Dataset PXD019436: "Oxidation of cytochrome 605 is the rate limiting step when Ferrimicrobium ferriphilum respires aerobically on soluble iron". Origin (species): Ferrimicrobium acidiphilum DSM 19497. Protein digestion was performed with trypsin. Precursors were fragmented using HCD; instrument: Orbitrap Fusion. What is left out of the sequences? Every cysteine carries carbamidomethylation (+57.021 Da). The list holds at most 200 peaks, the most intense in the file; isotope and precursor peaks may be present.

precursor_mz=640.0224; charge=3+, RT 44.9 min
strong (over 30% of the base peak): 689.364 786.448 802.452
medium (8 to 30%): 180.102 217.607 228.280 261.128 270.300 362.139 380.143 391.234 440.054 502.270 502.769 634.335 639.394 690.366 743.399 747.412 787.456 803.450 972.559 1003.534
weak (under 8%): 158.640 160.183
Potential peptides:
* LM[Oxidation]PIYLAQGLLPSNPFK (almost certain, 99%)
Modifications: oxidation on M2
Chemical formula: C91H144N20O23S
Calculated mass: 1917.0434 Da
Intensity explained: 58%
Cleavages seen: 8 of 16
Protein: Pyruvate, phosphate dikinase (ppdK, A0A0D8FS54)
Protein's organism: Ferrimicrobium acidiphilum
Annotated peaks: 261.128: b2; 391.234: y3; 634.335: b5; 689.364: y6; 690.366: y6 13C; 747.412: b6; 802.452: y7; 803.450: y7 13C; 972.559: y9; 1003.534: b9